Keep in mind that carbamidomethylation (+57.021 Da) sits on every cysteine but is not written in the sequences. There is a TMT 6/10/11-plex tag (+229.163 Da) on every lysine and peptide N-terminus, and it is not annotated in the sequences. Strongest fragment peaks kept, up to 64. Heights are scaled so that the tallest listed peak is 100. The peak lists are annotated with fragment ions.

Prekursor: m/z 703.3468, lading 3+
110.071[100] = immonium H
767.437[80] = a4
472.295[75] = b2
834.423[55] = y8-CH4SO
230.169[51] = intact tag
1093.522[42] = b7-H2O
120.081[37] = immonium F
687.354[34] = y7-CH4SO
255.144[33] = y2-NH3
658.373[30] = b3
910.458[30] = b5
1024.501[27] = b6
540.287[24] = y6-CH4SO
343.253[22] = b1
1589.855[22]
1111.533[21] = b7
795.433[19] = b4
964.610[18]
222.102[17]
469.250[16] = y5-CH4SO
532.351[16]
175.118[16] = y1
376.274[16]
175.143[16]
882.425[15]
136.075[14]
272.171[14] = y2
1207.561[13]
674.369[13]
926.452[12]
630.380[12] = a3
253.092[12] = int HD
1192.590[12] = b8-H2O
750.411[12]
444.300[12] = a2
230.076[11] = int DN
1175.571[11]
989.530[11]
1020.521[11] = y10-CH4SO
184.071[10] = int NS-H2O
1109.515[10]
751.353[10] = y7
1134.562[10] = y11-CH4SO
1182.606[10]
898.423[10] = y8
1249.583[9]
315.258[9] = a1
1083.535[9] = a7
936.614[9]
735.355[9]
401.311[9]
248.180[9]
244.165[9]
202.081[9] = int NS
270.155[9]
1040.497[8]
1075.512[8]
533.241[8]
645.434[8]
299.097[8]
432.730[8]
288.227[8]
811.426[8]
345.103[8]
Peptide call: IEWHDNSVFFAGGM(+15.99)PR (99%)
Mods: oxidation on M14
Precursor error: +1.8 ppm
Share of listed intensity explained: 71%
Protein: Lethal giant larvae homologue 2 domain-containing protein (NEMVEDRAFT_v1g85009, A7RKR7)
Protein's organism: Nematostella vectensis
Observed mass: 2107.019 Da
Order taken from the database: F10-M14

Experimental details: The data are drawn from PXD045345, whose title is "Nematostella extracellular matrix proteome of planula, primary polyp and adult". The sample was prepared from Nematostella vectensis. The protein sample was treated with trypsin for digestion. Measured on Q Exactive.